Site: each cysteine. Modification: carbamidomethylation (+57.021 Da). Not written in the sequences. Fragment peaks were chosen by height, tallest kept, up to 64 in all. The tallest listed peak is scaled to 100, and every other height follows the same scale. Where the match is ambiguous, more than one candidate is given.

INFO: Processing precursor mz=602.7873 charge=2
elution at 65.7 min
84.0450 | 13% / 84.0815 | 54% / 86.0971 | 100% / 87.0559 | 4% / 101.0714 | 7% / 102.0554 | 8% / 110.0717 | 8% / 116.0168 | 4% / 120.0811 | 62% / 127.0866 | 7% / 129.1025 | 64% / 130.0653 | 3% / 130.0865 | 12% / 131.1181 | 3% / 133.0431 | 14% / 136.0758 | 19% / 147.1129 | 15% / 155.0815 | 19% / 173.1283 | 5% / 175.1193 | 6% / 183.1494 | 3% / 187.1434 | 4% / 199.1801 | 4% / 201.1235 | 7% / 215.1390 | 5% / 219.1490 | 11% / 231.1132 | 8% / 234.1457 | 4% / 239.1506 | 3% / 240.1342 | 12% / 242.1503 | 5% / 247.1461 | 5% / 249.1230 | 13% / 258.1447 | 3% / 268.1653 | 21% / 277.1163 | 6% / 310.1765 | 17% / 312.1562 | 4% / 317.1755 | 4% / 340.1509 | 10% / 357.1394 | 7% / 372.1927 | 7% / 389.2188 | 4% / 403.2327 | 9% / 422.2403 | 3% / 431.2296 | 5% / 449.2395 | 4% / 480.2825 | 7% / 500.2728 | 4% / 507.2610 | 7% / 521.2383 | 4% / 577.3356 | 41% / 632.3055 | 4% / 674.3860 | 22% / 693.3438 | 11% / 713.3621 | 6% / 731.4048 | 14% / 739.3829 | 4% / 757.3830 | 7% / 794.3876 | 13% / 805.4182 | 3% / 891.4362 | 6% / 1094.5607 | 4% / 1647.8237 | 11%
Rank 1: (pyro)-QDLATWCLSK (confidence 99%)
Error: +0.5 ppm | Intensity explained: 42% | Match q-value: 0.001 | Organism: Candida albicans | Measured neutral mass: 1203.560 Da | Order not shown by the fragments: Q1-L3, C7-L8
Fragment ions:
84.0450 | 13% <a1> / 84.0815 | 54% <immonium K-NH3> / 86.0971 | 100% <immonium L/I> / 87.0559 | 4% <unknown> / 101.0714 | 7% <immonium Q> / 102.0554 | 8% <unknown> / 110.0717 | 8% <unknown> / 116.0168 | 4% <unknown> / 120.0811 | 62% <unknown> / 127.0866 | 7% <unknown> / 129.1025 | 64% <y1-H2O> / 130.0653 | 3% <unknown> / 130.0865 | 12% <y1-NH3> / 131.1181 | 3% <unknown> / 133.0431 | 14% <immonium C(cam)> / 136.0758 | 19% <unknown> / 147.1129 | 15% <y1> / 155.0815 | 19% <unknown> / 173.1283 | 5% <unknown> / 175.1193 | 6% <unknown> / 183.1494 | 3% <unknown> / 187.1434 | 4% <unknown> / 199.1801 | 4% <unknown> / 201.1235 | 7% <unknown> / 215.1390 | 5% <unknown> / 219.1490 | 11% <unknown> / 231.1132 | 8% <unknown> / 234.1457 | 4% <y2> / 239.1506 | 3% <unknown> / 240.1342 | 12% <unknown> / 242.1503 | 5% <unknown> / 247.1461 | 5% <unknown> / 249.1230 | 13% <unknown> / 258.1447 | 3% <unknown> / 268.1653 | 21% <unknown> / 277.1163 | 6% <unknown> / 310.1765 | 17% <unknown> / 312.1562 | 4% <a3> / 317.1755 | 4% <unknown> / 340.1509 | 10% <b3> / 357.1394 | 7% <unknown> / 372.1927 | 7% <unknown> / 389.2188 | 4% <unknown> / 403.2327 | 9% <unknown> / 422.2403 | 3% <unknown> / 431.2296 | 5% <unknown> / 449.2395 | 4% <unknown> / 480.2825 | 7% <unknown> / 500.2728 | 4% <unknown> / 507.2610 | 7% <y4> / 521.2383 | 4% <unknown> / 577.3356 | 41% <unknown> / 632.3055 | 4% <unknown> / 674.3860 | 22% <unknown> / 693.3438 | 11% <y5> / 713.3621 | 6% <unknown> / 731.4048 | 14% <unknown> / 739.3829 | 4% <unknown> / 757.3830 | 7% <unknown> / 794.3876 | 13% <y6> / 805.4182 | 3% <unknown> / 891.4362 | 6% <unknown> / 1094.5607 | 4% <unknown> / 1647.8237 | 11% <unknown>
Probable co-eluting peptide: EFLQKELEKPGSDFKVFVCGPPGLYK (5+), giving b2 277.1163, y2 310.1765, y4 480.2825, y5 577.3356, y6 674.3860, y8 891.4362

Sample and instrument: The biological source of the sample is Candida albicans. Recorded for this sample: strain: T0; genotype: wild type; material: cells; medium: YPD; time: exponential phase (OD 1.0-1.5). Digestion was done with trypsin. Spectra were acquired on Q Exactive.